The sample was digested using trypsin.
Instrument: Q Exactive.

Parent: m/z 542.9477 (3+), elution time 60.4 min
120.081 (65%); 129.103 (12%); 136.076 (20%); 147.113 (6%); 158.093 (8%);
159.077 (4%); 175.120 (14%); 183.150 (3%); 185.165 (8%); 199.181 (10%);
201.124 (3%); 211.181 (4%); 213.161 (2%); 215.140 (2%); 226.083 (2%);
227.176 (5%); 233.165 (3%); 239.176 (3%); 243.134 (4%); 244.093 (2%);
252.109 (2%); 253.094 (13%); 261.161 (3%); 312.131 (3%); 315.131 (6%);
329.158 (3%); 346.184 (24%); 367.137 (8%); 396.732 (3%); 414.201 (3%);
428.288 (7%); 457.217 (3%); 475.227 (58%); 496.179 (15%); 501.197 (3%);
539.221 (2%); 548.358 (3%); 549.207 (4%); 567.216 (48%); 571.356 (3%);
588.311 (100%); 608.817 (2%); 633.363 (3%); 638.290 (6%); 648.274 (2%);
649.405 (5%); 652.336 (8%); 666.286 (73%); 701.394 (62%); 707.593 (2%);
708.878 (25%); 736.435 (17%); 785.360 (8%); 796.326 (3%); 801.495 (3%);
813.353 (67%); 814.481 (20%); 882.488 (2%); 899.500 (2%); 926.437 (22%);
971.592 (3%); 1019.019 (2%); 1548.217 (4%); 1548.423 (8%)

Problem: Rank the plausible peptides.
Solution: DHNEAVFLILENGR
P(correct): 99%
Could also be: none found

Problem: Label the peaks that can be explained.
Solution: 120.081 [imm. F]; 158.093 [y1-17]; 175.120 [y1]; 199.181 [LI-28 internal]; 215.140 [LE-28 internal]; 226.083 [NE-18 internal]; 227.176 [LI internal]; 233.165 [FL-28 internal]; 243.134 [LE internal]; 244.093 [NE internal]; 252.109 [HN internal]; 253.094 [b2]; 261.161 [FL internal]; 315.131 [NEA internal]; 329.158 [y3-17]; 346.184 [y3]; 367.137 [b3]; 414.201 [NEAV internal]; 457.217 [y4-18]; 475.227 [y4]; 496.179 [b4]; 539.221 [a5]; 549.207 [b5-18]; 567.216 [b5]; 588.311 [y5]; 638.290 [a6]; 648.274 [b6-18]; 666.286 [b6]; 701.394 [y6]; 785.360 [a7]; 796.326 [b7-17]; 813.353 [b7]; 814.481 [y7]; 926.437 [b8]

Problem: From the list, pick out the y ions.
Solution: y1, y3, y4, y5, y6 and y7.

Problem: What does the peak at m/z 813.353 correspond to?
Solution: At m/z 813.353 the ion is b7, which denotes the first 7 residues (DHNEAVF), charge 1+.

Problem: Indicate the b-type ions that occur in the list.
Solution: b2, b3, b4, b5, b6, b7 and b8.

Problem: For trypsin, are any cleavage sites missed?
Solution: No site was missed.